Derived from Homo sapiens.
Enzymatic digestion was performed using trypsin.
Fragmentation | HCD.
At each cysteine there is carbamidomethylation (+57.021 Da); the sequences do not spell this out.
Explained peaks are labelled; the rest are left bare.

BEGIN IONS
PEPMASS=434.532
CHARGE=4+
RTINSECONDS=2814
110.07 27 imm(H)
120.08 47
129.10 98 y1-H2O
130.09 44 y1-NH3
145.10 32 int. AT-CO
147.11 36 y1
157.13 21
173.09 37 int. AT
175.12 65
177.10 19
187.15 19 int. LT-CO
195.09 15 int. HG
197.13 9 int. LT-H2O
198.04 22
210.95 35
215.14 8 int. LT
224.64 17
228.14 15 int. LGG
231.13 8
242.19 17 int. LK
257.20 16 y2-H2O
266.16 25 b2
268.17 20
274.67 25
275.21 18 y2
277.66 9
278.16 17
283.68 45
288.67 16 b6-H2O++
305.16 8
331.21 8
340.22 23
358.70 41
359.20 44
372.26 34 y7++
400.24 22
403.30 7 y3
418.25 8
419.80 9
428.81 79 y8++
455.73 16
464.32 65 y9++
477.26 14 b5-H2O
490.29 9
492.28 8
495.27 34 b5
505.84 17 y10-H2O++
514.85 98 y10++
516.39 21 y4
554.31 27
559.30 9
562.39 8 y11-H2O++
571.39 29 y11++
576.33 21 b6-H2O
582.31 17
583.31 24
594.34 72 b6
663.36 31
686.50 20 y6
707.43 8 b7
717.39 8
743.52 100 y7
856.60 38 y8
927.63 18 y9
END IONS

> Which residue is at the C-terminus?
That is lysine (K).

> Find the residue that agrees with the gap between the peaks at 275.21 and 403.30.
It works out to 128.09, which fits lysine (K) (residue mass 128.09).

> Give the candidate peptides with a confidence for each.
* KHGATVLTALGGILKKK [99%]

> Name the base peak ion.
The peak at m/z 743.52 belongs to y7, i.e. the last 7 residues (GGILKKK), charge 1+.

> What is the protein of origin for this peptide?
Myoglobin (MB, P02144), residues 64 to 80.

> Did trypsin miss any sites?
Missed cleavages: 3; C-terminal to K1, K15 and K16.